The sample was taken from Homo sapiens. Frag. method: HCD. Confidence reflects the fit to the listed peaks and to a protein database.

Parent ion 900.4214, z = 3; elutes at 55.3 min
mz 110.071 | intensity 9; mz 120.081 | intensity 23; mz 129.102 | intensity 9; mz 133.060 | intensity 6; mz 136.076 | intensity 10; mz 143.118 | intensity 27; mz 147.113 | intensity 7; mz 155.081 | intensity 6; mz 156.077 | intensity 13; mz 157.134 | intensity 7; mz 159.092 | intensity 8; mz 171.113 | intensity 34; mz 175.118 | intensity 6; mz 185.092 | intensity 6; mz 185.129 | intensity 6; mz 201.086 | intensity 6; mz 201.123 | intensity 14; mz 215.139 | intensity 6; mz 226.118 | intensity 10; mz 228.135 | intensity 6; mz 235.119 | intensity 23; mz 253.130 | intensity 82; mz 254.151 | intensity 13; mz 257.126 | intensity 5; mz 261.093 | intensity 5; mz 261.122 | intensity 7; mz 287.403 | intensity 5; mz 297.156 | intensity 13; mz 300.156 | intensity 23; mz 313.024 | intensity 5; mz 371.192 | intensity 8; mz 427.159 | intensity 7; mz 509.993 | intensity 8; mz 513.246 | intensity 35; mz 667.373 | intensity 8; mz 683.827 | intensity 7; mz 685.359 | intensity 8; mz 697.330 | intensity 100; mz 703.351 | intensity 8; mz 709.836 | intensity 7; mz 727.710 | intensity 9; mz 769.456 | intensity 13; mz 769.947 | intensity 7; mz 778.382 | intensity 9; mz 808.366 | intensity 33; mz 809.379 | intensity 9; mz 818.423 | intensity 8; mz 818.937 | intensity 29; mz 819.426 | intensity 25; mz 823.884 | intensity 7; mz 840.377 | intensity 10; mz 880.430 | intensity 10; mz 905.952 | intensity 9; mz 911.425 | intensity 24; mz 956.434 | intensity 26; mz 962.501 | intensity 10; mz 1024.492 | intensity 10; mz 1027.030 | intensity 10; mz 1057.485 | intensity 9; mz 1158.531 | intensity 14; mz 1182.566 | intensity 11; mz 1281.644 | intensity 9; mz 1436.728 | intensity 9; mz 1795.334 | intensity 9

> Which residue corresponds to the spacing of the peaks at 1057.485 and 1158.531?
A gap of 101.046 fits threonine (T), residue mass 101.048.

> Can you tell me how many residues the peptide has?
26 residues in total.

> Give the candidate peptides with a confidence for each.
GLEAEDPGAALTGVMETTMQPSPYPH
Chance of being right: 90%

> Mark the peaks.
110.071: Imm-H
136.076: Imm-Y
143.118: a2+
155.081: int. PG
156.077: y1+
157.134: int. AL-CO
171.113: b2+
185.092: int. PS
185.129: int. AL
201.086: int. EA
215.139: int. LT
226.118: int. QP
235.119: y2-H2O+
253.130: y2+
257.126: y4++
261.093: int. ME
261.122: int. PY
297.156: int. PGAA
300.156: b3+
371.192: b4+
513.246: y4+
697.330: y6+
808.366: y7-NH3+
840.377: b9+
911.425: b10+
956.434: y8+
1024.492: b11+
1057.485: y9+
1158.531: y10+
1182.566: b13+
1281.644: b14+

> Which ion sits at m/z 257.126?
m/z 257.126 is y4++: the last 4 residues (PYPH), charge 2+.